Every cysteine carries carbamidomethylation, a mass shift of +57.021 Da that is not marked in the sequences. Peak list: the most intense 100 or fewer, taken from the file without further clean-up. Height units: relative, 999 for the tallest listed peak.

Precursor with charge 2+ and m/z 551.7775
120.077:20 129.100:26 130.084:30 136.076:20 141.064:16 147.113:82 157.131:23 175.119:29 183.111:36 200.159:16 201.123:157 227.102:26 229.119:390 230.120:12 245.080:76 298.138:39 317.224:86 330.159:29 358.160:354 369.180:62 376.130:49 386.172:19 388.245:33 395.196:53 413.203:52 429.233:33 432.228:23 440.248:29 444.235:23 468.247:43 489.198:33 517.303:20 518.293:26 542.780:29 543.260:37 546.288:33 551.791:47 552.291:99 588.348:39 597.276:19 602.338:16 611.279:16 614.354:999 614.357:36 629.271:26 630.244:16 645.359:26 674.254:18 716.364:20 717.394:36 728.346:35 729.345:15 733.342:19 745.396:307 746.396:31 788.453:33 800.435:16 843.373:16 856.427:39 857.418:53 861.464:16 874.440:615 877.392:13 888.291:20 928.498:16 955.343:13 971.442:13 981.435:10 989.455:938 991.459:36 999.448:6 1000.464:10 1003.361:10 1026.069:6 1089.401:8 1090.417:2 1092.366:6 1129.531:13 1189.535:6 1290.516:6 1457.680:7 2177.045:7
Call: IDEMPEAAVK
Estimated confidence: 0.99
Modified residues: none; Formula: C47H79N11O17S; Monoisotopic mass: 1101.5376 Da; Explained intensity: 76%; Cleavages seen: 7 of 9; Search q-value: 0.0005; Protein: Hepatoma-derived growth factor (HDGF, P51858); Position in protein: 30-39; Species: Homo sapiens; Order taken from the database: E6-A7, A8-V9
Peak assignments: y6+ at 614.354, y9+ at 989.455, y8+ at 874.440, b2+ at 229.119, b3+ at 358.160, y7+ at 745.396, a2+ at 201.123, y3+ at 317.224, y1+ at 147.113, DE internal at 245.080, PEAA internal at 369.180, y8-NH3+ at 857.418, PEAAV internal at 468.247, y8-H2O+ at 856.427, prec-NH3++ at 543.260, b4+ at 489.198, y7+ isotope at 746.396, y1-NH3+ at 130.084, prec-H2O++ at 542.780, PE internal at 227.102, y5+ at 517.303, y9-H2O+ at 971.442, b2+ isotope at 230.120

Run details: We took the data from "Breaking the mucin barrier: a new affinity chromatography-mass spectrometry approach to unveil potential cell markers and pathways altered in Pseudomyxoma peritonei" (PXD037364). Organisms in this study: Homo sapiens and Trypanosoma cruzi cruzi. Proteins were subjected to digestion with trypsin. The spectra were recorded on TripleTOF 6600.